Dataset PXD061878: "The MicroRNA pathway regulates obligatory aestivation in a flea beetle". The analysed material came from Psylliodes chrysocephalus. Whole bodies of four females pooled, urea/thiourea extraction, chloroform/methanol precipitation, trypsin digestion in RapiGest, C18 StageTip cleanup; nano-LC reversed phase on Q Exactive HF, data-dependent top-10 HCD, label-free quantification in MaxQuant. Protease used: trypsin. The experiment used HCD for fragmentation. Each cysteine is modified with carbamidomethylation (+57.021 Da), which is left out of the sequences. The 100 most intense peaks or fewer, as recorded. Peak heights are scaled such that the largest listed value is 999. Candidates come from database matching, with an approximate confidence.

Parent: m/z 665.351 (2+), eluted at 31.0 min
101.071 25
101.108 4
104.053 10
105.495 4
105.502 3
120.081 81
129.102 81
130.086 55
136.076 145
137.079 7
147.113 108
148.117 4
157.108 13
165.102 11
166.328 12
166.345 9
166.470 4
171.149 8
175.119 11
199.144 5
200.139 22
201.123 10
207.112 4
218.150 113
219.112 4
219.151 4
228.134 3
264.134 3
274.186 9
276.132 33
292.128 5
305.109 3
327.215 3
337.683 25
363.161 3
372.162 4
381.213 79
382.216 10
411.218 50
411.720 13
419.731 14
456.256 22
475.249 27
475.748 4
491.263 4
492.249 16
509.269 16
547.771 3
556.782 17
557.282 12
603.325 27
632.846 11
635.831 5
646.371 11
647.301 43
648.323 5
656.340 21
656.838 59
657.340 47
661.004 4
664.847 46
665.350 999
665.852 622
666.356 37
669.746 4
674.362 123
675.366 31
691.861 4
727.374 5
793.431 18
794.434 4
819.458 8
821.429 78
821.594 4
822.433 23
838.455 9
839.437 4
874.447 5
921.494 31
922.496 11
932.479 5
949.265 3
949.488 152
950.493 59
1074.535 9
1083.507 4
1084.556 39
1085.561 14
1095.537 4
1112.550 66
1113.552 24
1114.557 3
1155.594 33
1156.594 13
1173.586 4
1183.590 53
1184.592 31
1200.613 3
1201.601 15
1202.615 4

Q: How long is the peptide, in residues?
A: The peptide is 11 residues long.

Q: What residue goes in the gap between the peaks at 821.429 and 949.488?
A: It works out to 128.059, which fits glutamine (Q) (residue mass 128.059).

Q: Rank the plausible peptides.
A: RVAEFAFQYAK
Confidence in the match: secure
Also possible: n/a

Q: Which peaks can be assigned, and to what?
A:
101.07,imm. Q
101.11,imm. K
120.08,imm. F
129.10,y_1-H2O
130.09,y_1-NH3
136.08,imm. Y
137.08,imm. Y isotope
147.11,y_1
148.12,y_1 isotope
200.14,y_2-H2O
201.12,y_2-NH3
218.15,y_2
219.11,FA internal
219.15,y_2 isotope
264.13,QY-CO internal
276.13,FQ internal
292.13,QY internal
327.22,b_3
337.68,b_6²⁺
381.21,y_3
382.22,y_3 isotope
411.22,b_7²⁺
411.72,b_7²⁺ isotope
456.26,b_4
475.25,b_8²⁺
475.75,b_8²⁺ isotope
491.26,y_4-H2O
492.25,y_4-NH3
509.27,y_4
547.77,b_9-H2O²⁺
556.78,b_9²⁺
557.28,b_9²⁺ isotope
603.33,b_5
646.37,a_6
656.34,y_5
656.84,prec-NH3²⁺
657.34,prec-NH3²⁺ isotope
665.35,prec²⁺
665.85,prec²⁺ isotope
666.36,prec²⁺ 2nd isotope
674.36,b_6
675.37,b_6 isotope
727.37,y_6
793.43,a_7
794.43,a_7 isotope
821.43,b_7
822.43,b_7 isotope
874.45,y_7
921.49,a_8
922.50,a_8 isotope
949.49,b_8
950.49,b_8 isotope
1074.54,y_9
1084.56,a_9
1085.56,a_9 isotope
1112.55,b_9
1113.55,b_9 isotope
1114.56,b_9 2nd isotope
1155.59,y_10-H2O
1156.59,y_10-H2O isotope
1173.59,y_10
1183.59,b_10
1184.59,b_10 isotope

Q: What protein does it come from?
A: Isocitrate dehydrogenase [NAD] subunit, mitochondrial (PSYICH_LOCUS1869, A0A9P0CB02), residues 200 to 210.

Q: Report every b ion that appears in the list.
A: b3, b4, b5, b6, b7, b8, b9 and b10.

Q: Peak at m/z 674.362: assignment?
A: m/z 674.362 = b_6; the first 6 residues (RVAEFA), charge 1+.